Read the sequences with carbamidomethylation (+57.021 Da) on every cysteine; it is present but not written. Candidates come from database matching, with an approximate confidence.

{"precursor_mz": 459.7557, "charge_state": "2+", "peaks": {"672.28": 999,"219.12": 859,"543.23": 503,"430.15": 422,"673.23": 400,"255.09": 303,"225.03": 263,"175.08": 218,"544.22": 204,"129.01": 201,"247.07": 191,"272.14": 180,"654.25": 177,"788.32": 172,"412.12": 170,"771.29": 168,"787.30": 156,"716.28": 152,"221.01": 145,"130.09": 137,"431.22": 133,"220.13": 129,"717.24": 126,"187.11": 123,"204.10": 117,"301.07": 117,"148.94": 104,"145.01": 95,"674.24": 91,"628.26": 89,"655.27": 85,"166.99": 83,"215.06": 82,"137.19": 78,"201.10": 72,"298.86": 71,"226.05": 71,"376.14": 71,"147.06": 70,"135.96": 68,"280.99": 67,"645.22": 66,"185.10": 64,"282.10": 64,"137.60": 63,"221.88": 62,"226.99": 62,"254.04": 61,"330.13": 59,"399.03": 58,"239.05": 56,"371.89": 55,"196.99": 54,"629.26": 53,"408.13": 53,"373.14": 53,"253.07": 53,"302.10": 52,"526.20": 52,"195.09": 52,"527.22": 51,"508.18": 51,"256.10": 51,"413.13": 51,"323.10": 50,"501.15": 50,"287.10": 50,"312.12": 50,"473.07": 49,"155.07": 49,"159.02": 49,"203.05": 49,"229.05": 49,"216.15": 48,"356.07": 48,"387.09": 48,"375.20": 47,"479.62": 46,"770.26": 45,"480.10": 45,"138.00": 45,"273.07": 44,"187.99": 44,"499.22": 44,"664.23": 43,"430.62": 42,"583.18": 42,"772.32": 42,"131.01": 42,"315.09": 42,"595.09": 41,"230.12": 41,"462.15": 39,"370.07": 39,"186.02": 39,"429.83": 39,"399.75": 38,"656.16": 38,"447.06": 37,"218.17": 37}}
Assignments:
| m/z | ion |
|---|---|
| 175.08 | y1 |
| 272.14 | y2 |
| 373.14 | y3 |
| 430.15 | y4 |
| 543.23 | y5 |
| 672.28 | y6 |
| 771.29 | y7 |
| 247.07 | b2 |
| 376.14 | b3 |
| 254.04 | y2-H2O |
| 255.09 | y2-NH3 |
| 356.07 | y3-NH3 |
| 412.12 | y4-H2O |
| 526.20 | y5-NH3 |
| 654.25 | y6-H2O |
| 229.05 | b2-H2O |
| 219.12 | a2 |
| 716.28 | a7 |
| 544.22 | y5 13C |
| 673.23 | y6 13C |
| 772.32 | y7 13C |
Candidates, best first:
- FVELGTPR 0.99
Molecular formula: C42H67N11O12; Precursor error: -0.2 ppm; Intensity explained: 49%; Cleavages seen: 7 of 7; Taxon: Trichodesmium erythraeum; Measured neutral mass: 917.497 Da

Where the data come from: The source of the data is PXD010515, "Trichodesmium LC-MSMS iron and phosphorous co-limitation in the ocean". Source species: Trichodesmium erythraeum IMS101. Sample details: strain: IMS101. Digestion protease: trypsin. The data come from Orbitrap Fusion. MS2 resolution: low (0.5 m/z tolerance).